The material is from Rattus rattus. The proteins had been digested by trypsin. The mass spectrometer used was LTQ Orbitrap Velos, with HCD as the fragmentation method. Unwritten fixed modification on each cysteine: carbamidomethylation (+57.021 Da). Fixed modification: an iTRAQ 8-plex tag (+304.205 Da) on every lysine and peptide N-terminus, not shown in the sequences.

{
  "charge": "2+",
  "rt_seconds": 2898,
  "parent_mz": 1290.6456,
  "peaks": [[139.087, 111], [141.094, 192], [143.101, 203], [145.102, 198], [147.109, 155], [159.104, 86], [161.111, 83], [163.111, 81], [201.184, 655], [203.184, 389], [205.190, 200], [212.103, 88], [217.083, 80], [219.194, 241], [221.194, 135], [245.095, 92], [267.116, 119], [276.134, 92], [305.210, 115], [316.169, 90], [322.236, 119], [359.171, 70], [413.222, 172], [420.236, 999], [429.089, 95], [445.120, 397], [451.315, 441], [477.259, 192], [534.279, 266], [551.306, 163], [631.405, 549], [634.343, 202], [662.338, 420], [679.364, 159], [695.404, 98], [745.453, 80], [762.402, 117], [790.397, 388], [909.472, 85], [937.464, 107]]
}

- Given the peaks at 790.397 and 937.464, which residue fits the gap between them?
  gap=147.067; residue=phenylalanine (F); residue mass=147.068

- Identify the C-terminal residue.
  That is lysine (K).

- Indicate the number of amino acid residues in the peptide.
  Its length is 17 residues.

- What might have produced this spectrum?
  DGGQQFSEEFQTLNPM[+15.9949]K (99%)

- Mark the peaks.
  451.315 (y1) | 695.404 (y3) | 420.236 (b1) | 477.259 (b2) | 534.279 (b3) | 662.338 (b4) | 790.397 (b5) | 937.464 (b6) | 631.405 (y3-CH4SO) | 745.453 (y4-CH4SO) | 634.343 (a4) | 762.402 (a5) | 909.472 (a6) | 305.210 (cleaved tag)